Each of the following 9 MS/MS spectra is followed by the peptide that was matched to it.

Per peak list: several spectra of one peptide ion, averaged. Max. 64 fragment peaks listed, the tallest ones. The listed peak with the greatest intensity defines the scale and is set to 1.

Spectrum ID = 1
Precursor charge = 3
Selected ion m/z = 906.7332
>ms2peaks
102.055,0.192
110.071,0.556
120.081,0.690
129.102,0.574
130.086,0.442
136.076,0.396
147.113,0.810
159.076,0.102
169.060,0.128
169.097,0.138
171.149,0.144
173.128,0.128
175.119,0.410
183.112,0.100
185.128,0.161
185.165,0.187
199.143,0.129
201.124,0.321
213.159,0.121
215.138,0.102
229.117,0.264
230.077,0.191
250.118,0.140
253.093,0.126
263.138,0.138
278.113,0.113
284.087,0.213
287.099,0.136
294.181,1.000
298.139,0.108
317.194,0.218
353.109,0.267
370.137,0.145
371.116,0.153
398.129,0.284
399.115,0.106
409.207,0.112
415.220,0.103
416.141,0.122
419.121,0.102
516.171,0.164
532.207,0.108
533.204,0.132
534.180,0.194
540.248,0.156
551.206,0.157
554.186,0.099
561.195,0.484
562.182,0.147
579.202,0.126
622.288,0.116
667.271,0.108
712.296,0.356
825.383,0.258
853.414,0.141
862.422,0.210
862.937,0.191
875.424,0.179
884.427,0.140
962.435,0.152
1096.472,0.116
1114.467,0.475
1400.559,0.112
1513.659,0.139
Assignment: EGDNYVVLSDILGDEDHLGDMDFK and a sodium ion in place of a proton (+21.982 Da), position not fixed by the fragments
Probability correct: 0.90
Lower-ranked matches: none close
Interpreted peaks: 294.181: y2+ | 147.113: y1+ | 120.081: F immonium | 129.102: y1-H2O+ | 110.071: H immonium | 561.195: b5-H2O+ | 130.086: y1-NH3+ | 136.076: Y immonium | 712.296: y6+ | 201.124: LS internal | 398.129: b4-H2O+ | 229.117: DI internal | 825.383: y7+ | 284.087: b3-H2O+ | 102.055: a1+ | 230.077: DN internal | 185.165: VL-CO internal | 551.206: a5+ | 540.248: y4+ | 962.435: y8+ | 562.182: b5-NH3+ | 171.149: VV-CO internal | 250.118: NY-CO internal | 263.138: YV internal | 287.099: GDN internal | 199.143: VV internal | 169.060: b2-H2O+ | 173.128: LS-CO internal | 253.093: DH internal | 579.202: b5+ | 416.141: b4+ | 213.159: VL internal | 278.113: NY internal | 1400.559: y12+ | 409.207: y3+ | 399.115: b4-NH3+ | 415.220: VLSD internal | 419.121: GDMD internal | 159.076: a2+ | 183.112: LS-H2O internal

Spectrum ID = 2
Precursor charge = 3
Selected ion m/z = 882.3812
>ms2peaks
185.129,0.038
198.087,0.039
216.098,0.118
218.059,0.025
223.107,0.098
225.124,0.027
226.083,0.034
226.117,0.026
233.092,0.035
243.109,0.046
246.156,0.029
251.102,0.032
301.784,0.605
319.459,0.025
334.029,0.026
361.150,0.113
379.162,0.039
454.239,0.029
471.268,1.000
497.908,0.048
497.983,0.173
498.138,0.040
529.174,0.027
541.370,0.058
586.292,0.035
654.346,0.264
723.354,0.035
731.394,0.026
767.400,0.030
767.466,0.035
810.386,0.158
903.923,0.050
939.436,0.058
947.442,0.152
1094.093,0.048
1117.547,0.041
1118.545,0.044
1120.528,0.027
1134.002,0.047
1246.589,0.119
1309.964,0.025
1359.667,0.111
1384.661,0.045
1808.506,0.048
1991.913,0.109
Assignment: YSQN(+0.98)GGC(+57.02)AGC(+57.02)MVLEGIHSHDPQAR
Probability correct: 0.99
Lower-ranked matches: none close
Chemical formula: C107H165N35O38S3
Interpreted peaks: 471.268: y4+ | 810.386: y7+ | 947.442: y8+ | 1246.589: y11+ | 216.098: SQ internal | 361.150: b3-H2O+ | 1359.667: y12+ | 223.107: a2+ | 939.436: y17++ | 903.923: y16++ | 1134.002: y21++ | 1118.545: y10+ isotope | 1117.547: y10+ | 379.162: b3+ | 198.087: SQ-H2O internal | 586.292: y5+ | 723.354: y6+ | 233.092: b2-H2O+ | 251.102: b2+ | 454.239: y4-NH3+ | 246.156: y2+ | 226.117: PQ internal | 218.059: GC(+57.02) internal

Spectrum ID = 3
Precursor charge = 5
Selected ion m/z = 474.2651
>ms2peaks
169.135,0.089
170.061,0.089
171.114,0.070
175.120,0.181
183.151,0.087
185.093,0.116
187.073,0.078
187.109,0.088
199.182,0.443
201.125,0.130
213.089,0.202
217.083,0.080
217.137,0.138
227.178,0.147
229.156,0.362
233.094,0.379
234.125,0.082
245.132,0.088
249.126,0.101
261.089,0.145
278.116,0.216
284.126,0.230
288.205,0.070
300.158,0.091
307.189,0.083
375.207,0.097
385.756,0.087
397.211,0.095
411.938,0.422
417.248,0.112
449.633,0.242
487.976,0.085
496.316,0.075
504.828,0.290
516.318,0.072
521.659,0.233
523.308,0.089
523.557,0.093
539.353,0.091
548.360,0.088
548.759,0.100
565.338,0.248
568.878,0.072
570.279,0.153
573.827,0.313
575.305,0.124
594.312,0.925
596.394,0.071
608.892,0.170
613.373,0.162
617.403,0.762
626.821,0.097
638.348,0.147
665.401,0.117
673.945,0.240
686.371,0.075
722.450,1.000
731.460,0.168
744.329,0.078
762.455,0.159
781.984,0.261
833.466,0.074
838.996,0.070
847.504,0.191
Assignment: YNPDALMTDLPKPLRLTRPR
Probability correct: 0.90
Lower-ranked matches: none close
Chemical formula: C105H175N31O29S
Interpreted peaks: 722.450: y12-H2O++ | 617.403: y10++ | 411.938: y10+++ | 233.094: MT internal | 504.828: y8++ | 781.984: y13++ | 565.338: y14+++ | 449.633: y11+++ | 673.945: y11++ | 521.659: y13+++ | 284.126: PDA internal | 278.116: b2+ | 213.089: PD internal | 847.504: y14++ | 175.120: y1+ | 608.892: y10-NH3++ | 731.460: y12++ | 261.089: b2-NH3+ | 217.137: LM-CO internal | 185.093: PD-CO internal | 397.211: PDAL internal | 300.158: DAL internal | 245.132: LM internal | 487.976: y12+++ | 217.083: TD internal | 187.073: DA internal | 496.316: y8-NH3++ | 568.878: y9++ | 838.996: y14-NH3++

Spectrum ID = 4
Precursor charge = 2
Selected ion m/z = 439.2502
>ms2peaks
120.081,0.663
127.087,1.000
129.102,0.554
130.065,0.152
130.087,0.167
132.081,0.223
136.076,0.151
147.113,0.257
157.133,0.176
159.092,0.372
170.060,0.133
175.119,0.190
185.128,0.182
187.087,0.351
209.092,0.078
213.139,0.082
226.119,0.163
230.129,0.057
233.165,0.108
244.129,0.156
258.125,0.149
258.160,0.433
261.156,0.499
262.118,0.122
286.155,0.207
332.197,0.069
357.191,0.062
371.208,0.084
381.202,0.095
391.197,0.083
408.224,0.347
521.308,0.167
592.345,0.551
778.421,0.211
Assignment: VWALFNK
Probability correct: 0.99
Lower-ranked matches: none close
Chemical formula: C44H64N10O9
Interpreted peaks: 120.081: F immonium | 129.102: y1-H2O+ | 592.345: y5+ | 261.156: y2+ | 258.160: a2+ | 159.092: W immonium | 408.224: y3+ | 147.113: y1+ | 778.421: y6+ | 286.155: b2+ | 185.128: AL internal | 157.133: AL-CO internal | 521.308: y4+ | 130.087: y1-NH3+ | 244.129: y2-NH3+ | 258.125: WA internal | 262.118: FN internal | 381.202: y6-NH3++ | 371.208: WAL internal | 391.197: y3-NH3+ | 332.197: ALF internal | 357.191: b3+ | 230.129: WA-CO internal

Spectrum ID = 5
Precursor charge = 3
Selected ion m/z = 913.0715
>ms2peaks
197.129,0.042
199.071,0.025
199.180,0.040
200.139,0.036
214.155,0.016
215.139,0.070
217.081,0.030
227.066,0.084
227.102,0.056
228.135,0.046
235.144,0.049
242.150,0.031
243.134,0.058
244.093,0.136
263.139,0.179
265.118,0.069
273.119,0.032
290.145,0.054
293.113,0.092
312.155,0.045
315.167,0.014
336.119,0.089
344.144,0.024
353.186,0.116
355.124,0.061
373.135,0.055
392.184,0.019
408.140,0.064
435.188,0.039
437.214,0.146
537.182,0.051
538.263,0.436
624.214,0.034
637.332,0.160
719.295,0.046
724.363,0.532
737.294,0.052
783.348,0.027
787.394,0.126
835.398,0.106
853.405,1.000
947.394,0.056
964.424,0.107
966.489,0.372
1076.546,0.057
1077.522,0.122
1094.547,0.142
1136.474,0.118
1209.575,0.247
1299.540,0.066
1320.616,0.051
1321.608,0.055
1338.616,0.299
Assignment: YEDESLN(+0.98)LGDYVEDQIESVTFDR
Probability correct: 0.99
Lower-ranked matches: none close
Chemical formula: C118H173N27O48
Interpreted peaks: 853.405: y7+ | 724.363: y6+ | 538.263: y4+ | 966.489: y8+ | 1338.616: y11+ | 1209.575: y10+ | 263.139: YV internal | 637.332: y5+ | 437.214: y3+ | 1094.547: y9+ | 244.093: DQ internal | 1077.522: y9-NH3+ | 835.398: y7-H2O+ | 293.113: b2+ | 336.119: GDY internal | 215.139: IE-CO internal | 265.118: a2+ | 408.140: b3+ | 355.124: EDQ-H2O internal | 243.134: IE internal | 1076.546: y9-H2O+ | 947.394: b8-H2O+ | 1321.608: y11-H2O+ isotope | 373.135: EDQ internal | 290.145: y2+ | 737.294: b6+ | 1320.616: y11-H2O+ | 537.182: b4+ | 235.144: YV-CO internal | 719.295: b6-H2O+ | 435.188: GDYV internal | 624.214: b5+ | 273.119: y2-NH3+ | 242.150: QI internal | 217.081: ES internal | 199.071: ES-H2O internal | 344.144: VED internal | 392.184: YVE internal | 214.155: QI-CO internal

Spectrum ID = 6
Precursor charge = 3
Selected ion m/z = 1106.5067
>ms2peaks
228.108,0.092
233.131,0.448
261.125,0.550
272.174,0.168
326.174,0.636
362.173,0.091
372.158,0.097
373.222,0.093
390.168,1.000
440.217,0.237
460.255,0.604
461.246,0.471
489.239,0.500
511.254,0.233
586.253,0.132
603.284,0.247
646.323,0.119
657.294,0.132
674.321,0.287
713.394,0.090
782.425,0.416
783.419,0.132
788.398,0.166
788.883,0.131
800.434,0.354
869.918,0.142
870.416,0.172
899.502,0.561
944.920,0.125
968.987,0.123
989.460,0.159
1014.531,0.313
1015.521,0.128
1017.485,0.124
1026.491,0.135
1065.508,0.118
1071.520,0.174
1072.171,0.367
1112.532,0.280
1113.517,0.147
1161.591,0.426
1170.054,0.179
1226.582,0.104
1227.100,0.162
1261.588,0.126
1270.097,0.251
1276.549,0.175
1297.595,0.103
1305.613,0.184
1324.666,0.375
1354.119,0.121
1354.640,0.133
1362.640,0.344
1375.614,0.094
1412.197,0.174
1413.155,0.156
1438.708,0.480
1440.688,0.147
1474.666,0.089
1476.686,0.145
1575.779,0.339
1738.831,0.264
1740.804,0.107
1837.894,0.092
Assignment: YPEVNASIDGDDVVYHNYFDVSMAVSTPRG
Probability correct: 0.90
Lower-ranked matches: none close
Chemical formula: C146H213N37O50S
Interpreted peaks: 390.168: b3+ | 326.174: PEV internal | 261.125: b2+ | 489.239: b4+ | 461.246: a4+ | 233.131: a2+ | 674.321: b6+ | 1270.097: y23-H2O++ | 603.284: b5+ | 440.217: PEVN internal | 511.254: PEVNA internal | 1276.549: b12+ | 989.460: b9+ | 586.253: b5-NH3+ | 657.294: b6-NH3+ | 944.920: b17++ | 646.323: a6+ | 372.158: b3-H2O+ | 1375.614: b13+ | 362.173: a3+ | 1474.666: b14+

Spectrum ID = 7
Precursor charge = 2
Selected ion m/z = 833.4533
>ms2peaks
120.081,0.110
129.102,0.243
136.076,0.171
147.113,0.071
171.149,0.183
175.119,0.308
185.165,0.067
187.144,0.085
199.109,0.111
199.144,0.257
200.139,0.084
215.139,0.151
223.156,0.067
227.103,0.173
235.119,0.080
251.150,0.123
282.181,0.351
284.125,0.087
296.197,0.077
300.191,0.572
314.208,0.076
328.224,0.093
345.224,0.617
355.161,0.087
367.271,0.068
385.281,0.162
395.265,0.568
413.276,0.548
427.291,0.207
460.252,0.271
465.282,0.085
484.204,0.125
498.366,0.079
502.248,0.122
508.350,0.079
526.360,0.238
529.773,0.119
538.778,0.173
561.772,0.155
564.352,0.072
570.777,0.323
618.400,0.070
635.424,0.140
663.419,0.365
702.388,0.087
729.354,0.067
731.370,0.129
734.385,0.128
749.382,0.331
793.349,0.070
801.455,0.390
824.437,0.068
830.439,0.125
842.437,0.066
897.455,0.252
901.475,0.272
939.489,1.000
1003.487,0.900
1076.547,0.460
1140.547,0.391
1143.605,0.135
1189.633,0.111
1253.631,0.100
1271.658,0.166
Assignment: VVTLIHPIAM(+15.99)DDGLR
Probability correct: 0.99
Lower-ranked matches: none close
Chemical formula: C73H124N20O22S
Interpreted peaks: 939.489: y9-CH4SO+ | 1003.487: y9+ | 345.224: y3+ | 300.191: b3+ | 395.265: b4-H2O+ | 413.276: b4+ | 1076.547: y10-CH4SO+ | 1140.547: y10+ | 801.455: precursor-CH4SO++ | 663.419: b6+ | 282.181: b3-H2O+ | 570.777: y10++ | 175.119: y1+ | 460.252: y4+ | 199.144: b2+ | 526.360: b5+ | 427.291: VTLI internal | 171.149: a2+ | 538.778: y10-CH4SO++ | 385.281: a4+ | 561.772: y10-H2O++ | 215.139: TL internal | 635.424: a6+ | 734.385: y13++ | 251.150: IH internal | 502.248: y9++ | 1189.633: y11-CH4SO+ | 1253.631: y11+ | 328.224: TLI internal | 702.388: y13-CH4SO++ | 465.282: TLIH internal | 187.144: TL-CO internal | 235.119: HP internal | 508.350: b5-H2O+ | 498.366: a5+ | 296.197: VTL-H2O internal | 314.208: VTL internal | 793.349: y7+ | 223.156: IH-CO internal | 729.354: y7-CH4SO+ | 842.437: y8-CH4SO+

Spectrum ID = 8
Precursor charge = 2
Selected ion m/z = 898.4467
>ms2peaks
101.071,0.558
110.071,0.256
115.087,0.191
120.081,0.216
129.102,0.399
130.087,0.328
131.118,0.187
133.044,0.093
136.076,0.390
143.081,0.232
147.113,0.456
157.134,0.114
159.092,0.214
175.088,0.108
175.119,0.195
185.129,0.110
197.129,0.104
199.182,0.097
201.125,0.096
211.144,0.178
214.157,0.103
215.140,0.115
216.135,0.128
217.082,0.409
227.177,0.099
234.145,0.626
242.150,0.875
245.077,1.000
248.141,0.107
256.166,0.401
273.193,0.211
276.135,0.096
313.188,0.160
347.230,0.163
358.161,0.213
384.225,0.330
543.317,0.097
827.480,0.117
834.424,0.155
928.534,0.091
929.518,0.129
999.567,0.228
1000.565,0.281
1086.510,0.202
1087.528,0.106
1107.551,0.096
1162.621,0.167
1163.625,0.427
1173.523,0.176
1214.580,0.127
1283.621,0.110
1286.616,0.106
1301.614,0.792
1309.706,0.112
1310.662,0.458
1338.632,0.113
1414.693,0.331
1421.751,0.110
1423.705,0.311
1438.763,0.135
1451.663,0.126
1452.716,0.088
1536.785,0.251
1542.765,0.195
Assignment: DEIQ(+0.98)FYATGARPDLAK
Probability correct: 0.85
Lower-ranked matches: DEIQFYATGAR(+0.98)PDLAK 0.10
Chemical formula: C80H122N20O27
Interpreted peaks for the leading candidate: 245.077: b2+ | 147.113: y1+ | 217.082: a2+ | 129.102: y1-H2O+ | 136.076: Y immonium | 130.087: y1-NH3+ | 1000.565: y10+ isotope | 999.567: y10+ | 120.081: F immonium | 358.161: b3+ | 1162.621: y11+ | 1438.763: y13+ | 827.480: y8+ | 1309.706: y12+ | 1421.751: y13-NH3+ | 543.317: y5+ | 201.125: y2-NH3+ | 928.534: y9+

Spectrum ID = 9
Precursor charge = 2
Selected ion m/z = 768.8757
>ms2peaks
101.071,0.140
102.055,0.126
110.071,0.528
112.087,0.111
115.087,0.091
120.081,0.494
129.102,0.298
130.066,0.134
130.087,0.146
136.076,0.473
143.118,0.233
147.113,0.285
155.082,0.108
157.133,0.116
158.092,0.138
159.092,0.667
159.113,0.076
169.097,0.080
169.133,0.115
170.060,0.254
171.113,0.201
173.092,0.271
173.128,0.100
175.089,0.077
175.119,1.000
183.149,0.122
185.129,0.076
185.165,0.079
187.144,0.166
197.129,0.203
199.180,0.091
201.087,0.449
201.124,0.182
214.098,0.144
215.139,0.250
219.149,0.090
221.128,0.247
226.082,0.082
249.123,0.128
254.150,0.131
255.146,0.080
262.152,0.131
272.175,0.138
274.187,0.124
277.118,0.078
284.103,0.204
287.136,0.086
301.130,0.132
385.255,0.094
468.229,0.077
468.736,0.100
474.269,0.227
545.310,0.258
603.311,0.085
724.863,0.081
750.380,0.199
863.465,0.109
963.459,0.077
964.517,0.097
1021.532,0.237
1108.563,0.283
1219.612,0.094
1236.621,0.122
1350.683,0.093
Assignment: WNQSGTLFEGIER
Probability correct: 0.99
Lower-ranked matches: none close
Chemical formula: C68H101N19O22
Interpreted peaks: 175.119: y1+ | 159.092: W immonium | 120.081: F immonium | 1108.563: y10+ | 1021.532: y9+ | 474.269: y4+ | 284.103: b2-NH3+ | 750.380: y6+ | 101.071: Q immonium | 158.092: y1-NH3+ | 301.130: b2+ | 102.055: E immonium | 1236.621: y11+ | 112.087: R-NH3 immonium | 863.465: y7+ | 964.517: y8+ | 287.136: y2-NH3+ | 603.311: y5+

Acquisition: Sample organism: Escherichia coli. Fragmentation method: HCD.